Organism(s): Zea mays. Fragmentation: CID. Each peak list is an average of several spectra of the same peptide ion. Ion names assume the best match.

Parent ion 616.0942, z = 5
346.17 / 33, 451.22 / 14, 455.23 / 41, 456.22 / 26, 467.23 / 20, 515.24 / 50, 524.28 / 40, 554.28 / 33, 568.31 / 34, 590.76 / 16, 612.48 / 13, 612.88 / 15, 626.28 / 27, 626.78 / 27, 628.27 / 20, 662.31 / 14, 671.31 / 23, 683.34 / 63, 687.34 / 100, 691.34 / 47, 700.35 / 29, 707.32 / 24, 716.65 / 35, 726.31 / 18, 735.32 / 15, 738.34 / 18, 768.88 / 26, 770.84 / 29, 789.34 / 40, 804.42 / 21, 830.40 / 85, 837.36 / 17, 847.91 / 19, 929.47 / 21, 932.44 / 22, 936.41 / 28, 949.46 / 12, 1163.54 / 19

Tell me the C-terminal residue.
Lysine, symbol K.

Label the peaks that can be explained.
830.40 [y_8], 683.34 [y_7], 691.34 [b_6], 455.23 [y_5], 716.65 [b_19^3+], 568.31 [y_6], 554.28 [b_5], 346.17 [b_6^2+], 700.35 [y_13^2+], 770.84 [b_14^2+], 626.78 [b_11^2+ isotope], 626.28 [b_11^2+], 768.88 [y_14^2+], 929.47 [y_9], 804.42 [b_7], 467.23 [b_8^2+], 847.91 [y_16^2+], 726.31 [b_13-H2O^2+], 590.76 [b_10^2+], 735.32 [b_13^2+], 612.48 [p-H2O^5+]

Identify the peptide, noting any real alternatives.
1) GRPGWHIEC(cam)SAMSAHYLGHVFDIHGGGK - 0.99

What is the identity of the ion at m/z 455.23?
The peak at m/z 455.23 is the ion y_5, which here means the last 5 residues (HGGGK), charge 1+.